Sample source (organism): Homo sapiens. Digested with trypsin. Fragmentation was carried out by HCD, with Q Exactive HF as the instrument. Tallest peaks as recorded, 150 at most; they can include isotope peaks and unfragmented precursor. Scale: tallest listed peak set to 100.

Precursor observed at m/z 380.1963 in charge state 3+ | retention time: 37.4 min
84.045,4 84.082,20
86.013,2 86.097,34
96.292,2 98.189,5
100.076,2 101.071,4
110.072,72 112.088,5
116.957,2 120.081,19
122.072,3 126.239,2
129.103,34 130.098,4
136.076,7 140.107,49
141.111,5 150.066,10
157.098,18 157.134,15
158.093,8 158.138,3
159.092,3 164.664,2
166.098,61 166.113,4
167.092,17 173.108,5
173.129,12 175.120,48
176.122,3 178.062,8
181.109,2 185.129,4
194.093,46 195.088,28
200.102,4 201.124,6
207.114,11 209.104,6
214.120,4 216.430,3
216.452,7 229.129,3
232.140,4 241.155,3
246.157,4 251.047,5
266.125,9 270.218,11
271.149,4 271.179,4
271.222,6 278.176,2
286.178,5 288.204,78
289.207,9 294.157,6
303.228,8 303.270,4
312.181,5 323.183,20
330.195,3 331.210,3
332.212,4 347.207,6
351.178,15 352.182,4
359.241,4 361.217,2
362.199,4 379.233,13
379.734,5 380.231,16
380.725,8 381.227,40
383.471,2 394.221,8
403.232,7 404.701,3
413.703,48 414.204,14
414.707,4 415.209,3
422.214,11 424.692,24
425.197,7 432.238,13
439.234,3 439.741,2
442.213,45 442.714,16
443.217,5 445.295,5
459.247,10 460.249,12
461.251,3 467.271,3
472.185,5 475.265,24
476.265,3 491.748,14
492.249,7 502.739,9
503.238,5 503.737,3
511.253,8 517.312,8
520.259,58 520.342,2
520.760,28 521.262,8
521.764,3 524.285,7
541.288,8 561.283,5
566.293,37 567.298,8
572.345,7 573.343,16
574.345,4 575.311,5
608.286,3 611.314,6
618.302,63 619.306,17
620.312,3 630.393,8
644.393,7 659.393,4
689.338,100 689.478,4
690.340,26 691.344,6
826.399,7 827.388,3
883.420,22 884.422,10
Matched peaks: 689.338 y6, 110.072 imm(H), 618.302 y5, 520.259 y10++, 413.703 y7++, 175.120 y1, 442.213 y8++, 129.103 a2, 195.088 GH internal, 520.760 y10++ iso1, 690.340 y6 iso1, 883.420 y8, 157.098 b2, 619.306 y5 iso1, 167.092 GH-CO internal, 442.714 y8++ iso1, 351.178 GVGH internal, 491.748 y9++, 414.204 y7++ iso1, 432.238 y3, 884.422 y8 iso1, 266.125 GHA internal, 521.262 y10++ iso2, 158.093 y1-NH3, 511.253 y10-H2O++, 826.399 y7, 492.249 y9++ iso1, 691.344 y6 iso2, 294.157 VGH internal, 209.104 HA internal, 443.217 y8++ iso2, 112.088 imm(R-NH3), 561.283 y4, 352.182 GVGH internal iso1, 84.045 imm(E-H2O), 246.157 y2, 414.707 y7++ iso2, 214.120 GVG internal, 404.701 y7-H2O++, 620.312 y5 iso2, 229.129 y2-NH3, 159.092 imm(W), 415.209 y7++ iso3, 176.122 y1 iso1, 521.764 y10++ iso3, 181.109 HA-CO internal
Proposed sequence: VGVGHAGEWAR
Probability: 0.99
Precursor mass error: -0.8 ppm
Share of listed intensity explained: 47%
Source protein: DNA-3-methyladenine glycosylase (MPG, P29372)
Residues: 262-272
Observed mass: 1137.567 Da